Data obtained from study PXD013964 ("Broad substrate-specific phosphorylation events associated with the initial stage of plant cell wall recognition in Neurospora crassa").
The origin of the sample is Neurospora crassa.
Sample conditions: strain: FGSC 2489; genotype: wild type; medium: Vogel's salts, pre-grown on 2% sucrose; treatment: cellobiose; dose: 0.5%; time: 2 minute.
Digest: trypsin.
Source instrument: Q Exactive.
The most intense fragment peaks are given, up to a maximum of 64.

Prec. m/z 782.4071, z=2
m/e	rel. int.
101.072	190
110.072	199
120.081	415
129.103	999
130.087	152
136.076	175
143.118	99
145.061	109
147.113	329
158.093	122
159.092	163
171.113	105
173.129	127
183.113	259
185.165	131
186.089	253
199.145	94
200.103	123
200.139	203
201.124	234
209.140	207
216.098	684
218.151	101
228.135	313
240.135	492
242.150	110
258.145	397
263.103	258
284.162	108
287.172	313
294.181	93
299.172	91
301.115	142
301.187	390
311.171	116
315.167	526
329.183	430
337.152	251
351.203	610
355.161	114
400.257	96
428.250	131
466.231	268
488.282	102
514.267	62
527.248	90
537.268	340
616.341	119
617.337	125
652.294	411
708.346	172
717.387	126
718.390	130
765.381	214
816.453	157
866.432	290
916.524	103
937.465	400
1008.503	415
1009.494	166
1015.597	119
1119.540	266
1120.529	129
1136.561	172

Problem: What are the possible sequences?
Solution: ISGAVQAATIDADGFK
Probability: 0.99

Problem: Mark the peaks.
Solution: [(101.072, "immonium Q"), (120.081, "immonium F"), (129.103, "y1-18"), (130.087, "y1-17"), (143.118, "internal AV-28"), (145.061, "internal SG"), (147.113, "y1"), (171.113, "internal AV"), (173.129, "a2"), (183.113, "b2-18"), (200.103, "internal QA"), (200.139, "internal VQ-28"), (201.124, "b2"), (216.098, "internal SGA"), (228.135, "internal VQ"), (240.135, "b3-18"), (258.145, "b3"), (294.181, "y2"), (299.172, "internal AVQ"), (301.187, "a4"), (311.171, "b4-18"), (315.167, "internal SGAV"), (329.183, "b4"), (351.203, "y3"), (400.257, "a5"), (428.250, "b5"), (466.231, "y4"), (537.268, "y5"), (652.294, "y6"), (765.381, "y7"), (866.432, "y8"), (937.465, "y9"), (1008.503, "y10"), (1119.540, "y11-17"), (1136.561, "y11")]